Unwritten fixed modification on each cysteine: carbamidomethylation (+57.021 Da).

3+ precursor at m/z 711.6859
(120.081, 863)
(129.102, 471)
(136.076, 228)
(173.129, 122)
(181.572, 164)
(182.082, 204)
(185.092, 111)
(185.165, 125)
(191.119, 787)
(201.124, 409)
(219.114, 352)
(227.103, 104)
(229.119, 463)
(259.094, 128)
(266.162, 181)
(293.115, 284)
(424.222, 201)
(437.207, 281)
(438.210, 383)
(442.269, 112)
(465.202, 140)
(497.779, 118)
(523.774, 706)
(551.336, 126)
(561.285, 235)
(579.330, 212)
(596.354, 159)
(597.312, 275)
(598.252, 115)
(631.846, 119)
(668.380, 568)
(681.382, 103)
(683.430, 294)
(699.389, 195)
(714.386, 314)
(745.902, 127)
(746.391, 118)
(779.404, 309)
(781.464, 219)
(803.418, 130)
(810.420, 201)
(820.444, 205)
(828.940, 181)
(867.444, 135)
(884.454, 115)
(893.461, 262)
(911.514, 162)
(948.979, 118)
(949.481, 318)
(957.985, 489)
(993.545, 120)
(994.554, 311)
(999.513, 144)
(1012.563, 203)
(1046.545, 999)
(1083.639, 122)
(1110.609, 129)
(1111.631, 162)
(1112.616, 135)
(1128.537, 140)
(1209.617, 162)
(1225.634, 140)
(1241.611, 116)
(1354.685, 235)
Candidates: {"AFEEVCPERIDLIHKNY": "99%"}
Intensity explained: 29%
Bond coverage: 8 of 16
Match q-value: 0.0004
Source protein: AP-3 complex subunit beta-2 (AP3B2, Q13367)
Neutral mass: 2132.036 Da
Stretches of unproven order: A1-F2, P7-I13, K15-N16
Ion assignments: Imm-F at 120.081; a2 at 191.119; y15++ at 957.985; b2 at 219.114; y12++ at 779.404; y14++ at 893.461; y4 at 561.285; Imm-Y at 136.076; y1 at 182.082; y3 at 424.222; y11++ at 699.389; y13++ at 828.940; y15-H2O++ at 948.979; y14-H2O++ at 884.454

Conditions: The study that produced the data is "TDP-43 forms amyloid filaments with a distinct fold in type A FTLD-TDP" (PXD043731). Derived from Homo sapiens. Digestion was done with chymotrypsin. MS instrument: Orbitrap Eclipse | fragmentation: HCD.